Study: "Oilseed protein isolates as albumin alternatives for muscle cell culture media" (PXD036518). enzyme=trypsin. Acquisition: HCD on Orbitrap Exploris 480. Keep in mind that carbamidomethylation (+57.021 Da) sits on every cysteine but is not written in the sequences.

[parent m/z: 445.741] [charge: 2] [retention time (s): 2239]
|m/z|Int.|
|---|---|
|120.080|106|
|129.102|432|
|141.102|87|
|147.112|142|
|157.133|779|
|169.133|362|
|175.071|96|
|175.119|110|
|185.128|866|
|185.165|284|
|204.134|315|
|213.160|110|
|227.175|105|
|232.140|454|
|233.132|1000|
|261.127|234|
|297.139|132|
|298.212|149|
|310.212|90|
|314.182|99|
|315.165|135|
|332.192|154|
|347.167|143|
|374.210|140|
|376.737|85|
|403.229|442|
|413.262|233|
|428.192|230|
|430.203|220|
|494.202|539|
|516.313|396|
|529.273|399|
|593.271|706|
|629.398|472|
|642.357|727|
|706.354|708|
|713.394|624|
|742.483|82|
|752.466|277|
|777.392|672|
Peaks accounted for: 175.119 [y1], 232.140 [y2], 347.167 [y3], 494.202 [y4], 593.271 [y5], 297.139 [y5++], 706.354 [y6], 777.392 [y7], 185.128 [b2], 298.212 [b3], 430.203 [y4-CH4SO], 529.273 [y5-CH4SO], 642.357 [y6-CH4SO], 713.394 [y7-CH4SO], 157.133 [a2]
ID: IALVM[Oxidation]DGR (prob. 99%)
Monoisotopic mass: 889.4691 Da | Backbone bonds with an ion: 7 of 7 | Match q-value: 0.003 | Precursor neutral mass: 889.467 Da | Order not shown by the fragments: none